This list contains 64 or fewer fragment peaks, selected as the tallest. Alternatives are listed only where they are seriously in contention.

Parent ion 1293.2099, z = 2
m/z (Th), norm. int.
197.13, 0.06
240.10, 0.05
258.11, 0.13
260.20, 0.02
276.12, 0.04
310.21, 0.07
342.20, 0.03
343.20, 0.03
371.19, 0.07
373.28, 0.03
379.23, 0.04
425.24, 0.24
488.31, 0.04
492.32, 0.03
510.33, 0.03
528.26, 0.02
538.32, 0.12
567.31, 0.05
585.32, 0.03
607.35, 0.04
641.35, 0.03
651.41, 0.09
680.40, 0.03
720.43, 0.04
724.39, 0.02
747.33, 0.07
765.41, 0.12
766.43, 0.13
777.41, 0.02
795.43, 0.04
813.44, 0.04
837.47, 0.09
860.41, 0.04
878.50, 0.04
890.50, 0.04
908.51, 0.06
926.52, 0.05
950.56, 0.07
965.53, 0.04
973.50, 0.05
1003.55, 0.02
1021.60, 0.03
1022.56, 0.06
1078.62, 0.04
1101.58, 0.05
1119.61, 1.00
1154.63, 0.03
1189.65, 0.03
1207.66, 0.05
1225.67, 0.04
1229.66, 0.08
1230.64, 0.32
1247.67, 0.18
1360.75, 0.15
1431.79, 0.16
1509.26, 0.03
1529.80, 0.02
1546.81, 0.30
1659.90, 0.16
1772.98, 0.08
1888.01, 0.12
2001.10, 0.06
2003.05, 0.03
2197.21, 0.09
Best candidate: STSLPVLDLIDAIQPGSINYDLLK
Match probability: 99%
Could also be: n/a
Share of listed intensity explained: 80%
Organism: Homo sapiens
Order not fixed by the main ion series: S1-S3, P5-V6, N19-Y20, L23-K24
Peak assignments:
int PV	197.13
b3-H2O	258.11
y2	260.20
b3	276.12
int LPV	310.21
int LDL	342.20
b4-H2O	371.19
y3	373.28
int PVLD	425.24
y4	488.31
int PVLDL	538.32
b6-H2O	567.31
b6	585.32
int PVLDLI	651.41
b7-H2O	680.40
y6	765.41
b8-H2O	795.43
b8	813.44
y7	878.50
b9-H2O	908.51
b9	926.52
y8	965.53
b10-H2O	1021.60
y9	1022.56
y10	1119.61
b11	1154.63
b12-H2O	1207.66
b12	1225.67
y11-H2O	1229.66
y11-NH3	1230.64
y11	1247.67
y12	1360.75
y13	1431.79
y14-NH3	1529.80
y14	1546.81
y15	1659.90
y16	1772.98
y17	1888.01
y18	2001.10
y20	2197.21

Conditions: Species: Homo sapiens. Sample conditions: material: lung tissue; clinical group: lung adenocarcinoma tumor; method: nanoLC-MS/MS, Q Exactive Plus, data-dependent, label-free. The fragmentation method was HCD.